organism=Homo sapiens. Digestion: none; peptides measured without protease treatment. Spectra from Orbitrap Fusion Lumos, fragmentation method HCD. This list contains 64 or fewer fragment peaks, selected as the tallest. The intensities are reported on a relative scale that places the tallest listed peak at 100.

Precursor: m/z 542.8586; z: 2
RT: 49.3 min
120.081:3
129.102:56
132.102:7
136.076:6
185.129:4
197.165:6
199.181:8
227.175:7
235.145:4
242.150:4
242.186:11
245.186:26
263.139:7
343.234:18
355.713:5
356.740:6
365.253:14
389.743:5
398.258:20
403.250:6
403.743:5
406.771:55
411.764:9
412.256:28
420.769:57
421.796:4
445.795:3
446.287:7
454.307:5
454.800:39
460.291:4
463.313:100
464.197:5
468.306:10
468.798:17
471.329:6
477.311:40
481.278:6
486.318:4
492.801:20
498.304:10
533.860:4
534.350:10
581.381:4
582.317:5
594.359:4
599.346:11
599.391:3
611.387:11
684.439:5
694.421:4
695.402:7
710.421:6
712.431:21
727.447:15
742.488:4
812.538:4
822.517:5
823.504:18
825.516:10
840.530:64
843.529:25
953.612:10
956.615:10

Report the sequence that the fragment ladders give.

Neutral precursor mass: 1083.703 Da, from m/z 542.8586 at charge 2+.

Here is the y series, read from the C-terminus and starting from water plus a proton (19.018):
y1 132.102: +113.084 = L/I
y2 245.186: +113.084 = L/I
y? 742.488: +497.302 = a stretch that the mass alone does not identify
y? 843.529: +101.041 = T
y? 956.615: +113.086 = L/I
Step from the last y ion to MH+: 128.09 = K

b ions, from the N-terminus, starting at a proton (1.007):
b2 242.186: +241.179 = tentatively K + L/I, order unknown
b3 343.234: +101.048 = T
b4 471.329: +128.095 = K
b5 599.391: +128.062 = Q
b6 727.447: +128.056 = Q
b7 840.530: +113.083 = L/I
b8 953.612: +113.082 = L/I
From the last b ion up to MH+ less water: 113.09 = L/I

The peptide matched here is KLTKQQLIL; its mass is calculated as 1083.702 Da. These steps cannot tell L from I.

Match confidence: 99%
Labelled peaks: 132.102 is y1+, 227.175 is y2-H2O+, 242.150 is int. QL, 242.186 is b2+, 245.186 is y2+, 343.234 is b3+, 355.713 is b6-NH3++, 411.764 is b7-H2O++, 412.256 is b7-NH3++, 420.769 is b7++, 454.307 is b4-NH3+, 468.306 is b8-H2O++, 468.798 is b8-NH3++, 471.329 is b4+, 477.311 is b8++, 498.304 is int. KQQL, 534.350 is precursor-NH3++, 581.381 is b5-H2O+, 599.391 is b5+, 710.421 is b6-NH3+, 727.447 is b6+, 742.488 is y6+, 812.538 is a7+, 822.517 is b7-H2O+, 823.504 is b7-NH3+, 825.516 is y7-H2O+, 840.530 is b7+, 843.529 is y7+, 953.612 is b8+, 956.615 is y8+